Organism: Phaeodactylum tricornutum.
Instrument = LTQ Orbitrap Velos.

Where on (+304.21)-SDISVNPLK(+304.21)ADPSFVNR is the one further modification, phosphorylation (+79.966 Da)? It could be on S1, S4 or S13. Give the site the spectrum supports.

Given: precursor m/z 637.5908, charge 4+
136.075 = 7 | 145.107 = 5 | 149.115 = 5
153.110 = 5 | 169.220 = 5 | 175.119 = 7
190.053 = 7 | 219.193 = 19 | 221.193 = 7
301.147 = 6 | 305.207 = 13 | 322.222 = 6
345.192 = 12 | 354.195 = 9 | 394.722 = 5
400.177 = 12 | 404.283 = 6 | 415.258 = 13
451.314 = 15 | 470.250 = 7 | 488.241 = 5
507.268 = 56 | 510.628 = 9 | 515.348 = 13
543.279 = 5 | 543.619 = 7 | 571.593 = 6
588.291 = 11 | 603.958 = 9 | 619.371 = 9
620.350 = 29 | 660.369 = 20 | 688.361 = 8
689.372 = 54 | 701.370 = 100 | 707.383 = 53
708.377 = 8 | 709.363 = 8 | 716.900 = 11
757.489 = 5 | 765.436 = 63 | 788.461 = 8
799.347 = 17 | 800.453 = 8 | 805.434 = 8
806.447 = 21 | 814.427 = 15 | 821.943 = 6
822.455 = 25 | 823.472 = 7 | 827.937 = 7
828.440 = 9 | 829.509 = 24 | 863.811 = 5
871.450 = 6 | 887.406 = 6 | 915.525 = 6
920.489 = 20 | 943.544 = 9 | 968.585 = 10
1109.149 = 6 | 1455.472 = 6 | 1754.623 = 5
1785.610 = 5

Modification at S13 explains b(4) at 707.383, b(5) at 806.447 and b(6) at 920.489; modification at S4 does not. For b(2) at 507.268, b(3) at 620.350 and b(4) at 707.383, S13 gives a match and placement on S1 gives none. The site is S13, that is, (+304.21)-SDISVNPLK(+304.21)ADPS(+79.97)FVNR.

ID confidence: 99%
Fragment annotation: 175.119 -> y(1); 799.347 -> y(6); 400.177 -> y(6)(2+); 709.363 -> y(9)(2+); 814.427 -> y(11)(2+); 543.279 -> y(11)(3+); 871.450 -> y(12)(2+); 507.268 -> b(2); 620.350 -> b(3); 707.383 -> b(4); 806.447 -> b(5); 920.489 -> b(6); 701.370 -> y(6)-H3PO4; 660.369 -> y(9)-H3PO4(2+); 716.900 -> y(10)-H3PO4(2+); 765.436 -> y(11)-H3PO4(2+); 805.434 -> y(11)-H2O(2+); 822.455 -> y(12)-H3PO4(2+); 915.525 -> y(14)-H3PO4(2+); 689.372 -> b(4)-H2O; 788.461 -> b(5)-H2O; 301.147 -> int SVN; 619.371 -> int K(+304.21)AD; 757.489 -> int NPLK(+304.21); 829.509 -> int PLK(+304.21)AD; 305.207 -> tag ion; 543.619 -> y(11)(3+) M+1; 708.377 -> b(4) M+1